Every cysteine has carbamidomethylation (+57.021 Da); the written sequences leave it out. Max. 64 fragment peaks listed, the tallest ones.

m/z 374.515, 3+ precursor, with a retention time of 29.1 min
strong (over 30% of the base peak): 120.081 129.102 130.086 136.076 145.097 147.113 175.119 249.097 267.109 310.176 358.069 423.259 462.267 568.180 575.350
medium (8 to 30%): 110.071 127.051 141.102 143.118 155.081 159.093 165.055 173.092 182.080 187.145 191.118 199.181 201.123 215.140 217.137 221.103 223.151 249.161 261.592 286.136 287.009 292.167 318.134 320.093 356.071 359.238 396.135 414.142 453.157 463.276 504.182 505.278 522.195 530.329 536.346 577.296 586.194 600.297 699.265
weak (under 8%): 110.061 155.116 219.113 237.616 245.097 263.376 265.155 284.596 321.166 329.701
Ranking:
#1 EHM(ox)GDILYK (0.99)
Molecular formula: C49H76N12O16S
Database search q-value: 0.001
From protein: V-type proton ATPase catalytic subunit A (ATP6V1A, P38606)
Location: 572-580
Precursor neutral mass: 1120.523 Da
Residues the ladder does not order: E1-H2, G4-D5
Peak assignments: 110.071 immonium H | 129.102 y1-H2O | 130.086 y1-NH3 | 136.076 immonium Y | 147.113 y1 | 249.097 b2-H2O | 267.109 b2 | 284.596 b5-H2O(2+) | 292.167 y2-H2O | 310.176 y2 | 320.093 int M(ox)GD | 396.135 b3-H2O | 414.142 b3 | 423.259 y3 | 453.157 b4-H2O | 522.195 b5-CH4SO | 536.346 y4 | 568.180 b5-H2O | 586.194 b5

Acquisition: The material is from Homo sapiens. Recorded for this sample: material: laser-microdissected kidney biopsy tissue (FFPE); clinical group: idiopathic nephrotic syndrome. Proteins were proteolysed with trypsin. Instrument: Orbitrap Exploris 480 (fragmentation by HCD).